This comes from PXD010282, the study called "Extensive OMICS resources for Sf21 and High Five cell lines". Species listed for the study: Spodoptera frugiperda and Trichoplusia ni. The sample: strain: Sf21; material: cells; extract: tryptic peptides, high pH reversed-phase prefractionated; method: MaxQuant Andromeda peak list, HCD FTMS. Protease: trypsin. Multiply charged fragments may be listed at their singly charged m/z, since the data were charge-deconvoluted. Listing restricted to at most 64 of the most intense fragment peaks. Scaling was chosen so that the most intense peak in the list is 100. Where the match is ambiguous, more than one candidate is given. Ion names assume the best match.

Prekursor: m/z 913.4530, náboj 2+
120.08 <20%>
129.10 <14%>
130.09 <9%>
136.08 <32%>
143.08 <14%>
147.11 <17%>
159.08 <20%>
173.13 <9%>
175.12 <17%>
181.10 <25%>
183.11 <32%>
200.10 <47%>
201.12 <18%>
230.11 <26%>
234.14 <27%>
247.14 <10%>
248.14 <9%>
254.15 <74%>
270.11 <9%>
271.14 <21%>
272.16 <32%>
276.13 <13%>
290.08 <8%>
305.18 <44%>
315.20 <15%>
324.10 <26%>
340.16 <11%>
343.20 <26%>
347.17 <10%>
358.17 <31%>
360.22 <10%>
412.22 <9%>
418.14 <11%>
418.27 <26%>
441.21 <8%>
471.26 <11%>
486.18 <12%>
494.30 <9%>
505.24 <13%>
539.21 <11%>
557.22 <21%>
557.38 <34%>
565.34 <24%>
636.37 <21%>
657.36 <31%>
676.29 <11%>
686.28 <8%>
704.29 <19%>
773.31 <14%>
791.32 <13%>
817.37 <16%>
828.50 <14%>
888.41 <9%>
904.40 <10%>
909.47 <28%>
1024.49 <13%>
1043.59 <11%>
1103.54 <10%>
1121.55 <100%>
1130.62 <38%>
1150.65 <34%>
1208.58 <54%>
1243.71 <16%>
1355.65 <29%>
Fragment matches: 120.08 = imm. F | 129.10 = y(1)-H2O | 130.09 = y(1)-NH3 | 143.08 = internal AA | 147.11 = y(1) | 159.08 = internal SA | 173.13 = a(2) | 183.11 = b(2)-H2O | 200.10 = internal AQ | 201.12 = b(2) | 230.11 = internal SAA | 234.14 = y(2) | 248.14 = internal QF-CO | 254.15 = b(3)-H2O | 270.11 = internal PDG | 271.14 = internal AAQ | 272.16 = b(3) | 276.13 = internal QF | 305.18 = y(3) | 315.20 = a(4) | 343.20 = b(4) | 347.17 = internal AQF | 358.17 = internal SAAQ | 418.27 = y(4) | 471.26 = b(5) | 486.18 = internal PDGSE | 557.22 = internal PDGSEA | 565.34 = y(5) | 636.37 = y(6) | 909.47 = y(9) | 1024.49 = y(10) | 1103.54 = y(11)-H2O | 1121.55 = y(11) | 1208.58 = y(12) | 1355.65 = y(13)
Interpretation: ISAAQFSPDGSEAFIASK - 0.99
Elemental formula: C81H124N20O28; Error: +1.1 ppm; Matched intensity: 65%; Backbone bonds with an ion: 14 of 17; Residues the ladder does not order: I1-S2, G10-E12